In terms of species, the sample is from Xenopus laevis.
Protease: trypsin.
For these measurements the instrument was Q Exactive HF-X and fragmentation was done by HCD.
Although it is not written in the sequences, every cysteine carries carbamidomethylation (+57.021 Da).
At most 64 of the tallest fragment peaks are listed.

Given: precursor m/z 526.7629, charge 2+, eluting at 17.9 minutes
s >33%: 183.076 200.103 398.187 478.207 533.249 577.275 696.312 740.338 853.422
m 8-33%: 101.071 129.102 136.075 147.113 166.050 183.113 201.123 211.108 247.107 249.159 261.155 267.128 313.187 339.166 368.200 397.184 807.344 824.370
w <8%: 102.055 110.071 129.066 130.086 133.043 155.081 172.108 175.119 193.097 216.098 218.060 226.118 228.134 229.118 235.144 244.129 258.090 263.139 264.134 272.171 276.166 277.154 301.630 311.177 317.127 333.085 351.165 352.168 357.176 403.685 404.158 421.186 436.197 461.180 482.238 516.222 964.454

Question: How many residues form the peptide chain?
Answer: Length: 9 residues.

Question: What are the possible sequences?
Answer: AQLYVGCNK (confidence 99%)

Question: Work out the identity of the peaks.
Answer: 101.071 is immonium Q | 129.102 is y1-H2O | 130.086 is y1-NH3 | 133.043 is immonium C(cam) | 136.075 is immonium Y | 147.113 is y1 | 172.108 is a2 | 183.076 is b2-NH3 | 200.103 is b2 | 218.060 is internal GC | 235.144 is internal YV-CO | 244.129 is y2-NH3 | 249.159 is internal LY-CO | 261.155 is y2 | 263.139 is internal YV | 277.154 is internal LY | 313.187 is b3 | 317.127 is internal VGC | 404.158 is y3-NH3 | 421.186 is y3 | 461.180 is y4-NH3 | 478.207 is y4 | 577.275 is y5 | 740.338 is y6 | 853.422 is y7 | 964.454 is y8-NH3